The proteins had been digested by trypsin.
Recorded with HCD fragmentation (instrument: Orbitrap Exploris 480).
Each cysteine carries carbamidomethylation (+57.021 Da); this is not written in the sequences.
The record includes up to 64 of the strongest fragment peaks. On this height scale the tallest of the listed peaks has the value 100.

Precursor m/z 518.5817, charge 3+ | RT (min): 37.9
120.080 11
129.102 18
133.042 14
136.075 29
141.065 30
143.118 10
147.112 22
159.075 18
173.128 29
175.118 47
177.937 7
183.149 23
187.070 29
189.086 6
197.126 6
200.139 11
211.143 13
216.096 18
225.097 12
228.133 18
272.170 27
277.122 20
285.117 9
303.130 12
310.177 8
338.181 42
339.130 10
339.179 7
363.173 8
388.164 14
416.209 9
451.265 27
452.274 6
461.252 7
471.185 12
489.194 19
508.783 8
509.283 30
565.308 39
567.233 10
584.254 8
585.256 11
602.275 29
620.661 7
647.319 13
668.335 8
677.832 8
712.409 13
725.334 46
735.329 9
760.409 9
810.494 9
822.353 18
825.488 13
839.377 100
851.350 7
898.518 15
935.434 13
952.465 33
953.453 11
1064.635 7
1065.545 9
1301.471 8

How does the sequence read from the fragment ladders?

For the precursor at m/z 518.5817 in charge state 3+, the neutral mass is 1552.723 Da.

y series, read from the C-terminus, beginning at water plus a proton (19.018):
y1 175.118: +156.100 = R
y2 338.181: +163.063 = Y
y3 451.265: +113.084 = L/I
y4 565.308: +114.043 = N
y5 725.334: +160.026 = C(+57.02)
y6 839.377: +114.043 = N
y7 952.465: +113.088 = L/I
y8 1065.545: +113.080 = L/I
From the last y ion up to MH+: 488.19 = residues left unassigned

The b ions, taken from the N-terminus, build up from a proton (1.007):
b 187.070: +186.063 = a gap, perhaps W, or A + D, or E + G
b 489.194: +302.124 = residues left unassigned
b 602.275: +113.081 = L/I

Result: (186.063 Da)(302.124 Da)LLNCNLYR, incomplete where a mass is shown. Each L may be isoleucine.

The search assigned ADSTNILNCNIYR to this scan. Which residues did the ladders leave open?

186.063 Da is AD, whose residues add up to 186.064.
302.124 Da is STN, whose residues add up to 302.123.
Calculated mass 1552.730 Da; observed 1552.723 Da.

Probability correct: 99%
Ion assignments: y6 (839.38), y1 (175.12), y5 (725.33), y2 (338.18), y4 (565.31), y7 (952.47), immonium Y (136.08), b2 (187.07), b6 (602.28), y3 (451.27), b5 (489.19), internal NI (228.13), a2 (159.08), y6-17 (822.35), internal TN (216.10), internal LNC (388.16), immonium C(cam) (133.04), y7-17 (935.43), b5-18 (471.19), internal STN (303.13), internal NI-28 (200.14), b6-17 (585.26), y8 (1065.55), internal STN-18 (285.12), internal STNI (416.21), y5(2+) (363.17), internal ST (189.09)